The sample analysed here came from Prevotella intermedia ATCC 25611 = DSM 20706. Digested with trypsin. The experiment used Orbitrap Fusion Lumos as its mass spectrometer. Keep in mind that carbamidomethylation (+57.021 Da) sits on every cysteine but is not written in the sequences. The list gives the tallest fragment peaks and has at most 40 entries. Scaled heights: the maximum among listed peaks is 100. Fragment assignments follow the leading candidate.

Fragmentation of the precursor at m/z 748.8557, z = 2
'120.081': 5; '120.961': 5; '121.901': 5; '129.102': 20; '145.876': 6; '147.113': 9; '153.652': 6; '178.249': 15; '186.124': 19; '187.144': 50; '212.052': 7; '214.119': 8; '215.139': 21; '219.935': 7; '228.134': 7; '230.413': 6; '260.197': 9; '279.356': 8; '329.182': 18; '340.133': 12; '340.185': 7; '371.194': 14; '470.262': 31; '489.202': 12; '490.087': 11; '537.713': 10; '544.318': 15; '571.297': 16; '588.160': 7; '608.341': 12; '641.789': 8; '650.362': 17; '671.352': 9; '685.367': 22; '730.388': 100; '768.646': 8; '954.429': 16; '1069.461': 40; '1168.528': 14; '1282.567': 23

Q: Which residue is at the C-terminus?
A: K, that is, lysine.

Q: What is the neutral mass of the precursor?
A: Evaluating 2 × (m/z − 1.00728) gives 1495.697 Da.

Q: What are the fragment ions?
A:
* 147.113 = y1 +K
* 608.341 = y5
* 954.429 = y8 +CAD
* 1069.461 = y9 +D
* 1168.528 = y10 +V
* 1282.567 = y11 +N
* 641.789 = y11²⁺
* 215.139 = b2 +TI
* 329.182 = b3 +N
* 129.102 = y1-H2O
* 187.144 = a2
* 120.081 = imm F

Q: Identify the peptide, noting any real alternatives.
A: TINVDCADADFKK
Confidence: 99%

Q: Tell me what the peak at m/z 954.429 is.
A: Peak m/z 954.429 -> y8: the last 8 residues (CADADFKK), charge 1+.

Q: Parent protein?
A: Adhesin (CUB97_09150, A0A2M8MB51), residues 520 to 532 (shared; other genes: 12).

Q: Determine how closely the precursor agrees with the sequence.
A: Compared with the calculated m/z (748.8561), the error amounts to -0.6 ppm.

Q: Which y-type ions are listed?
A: y1, y5, y8, y9, y10 and y11.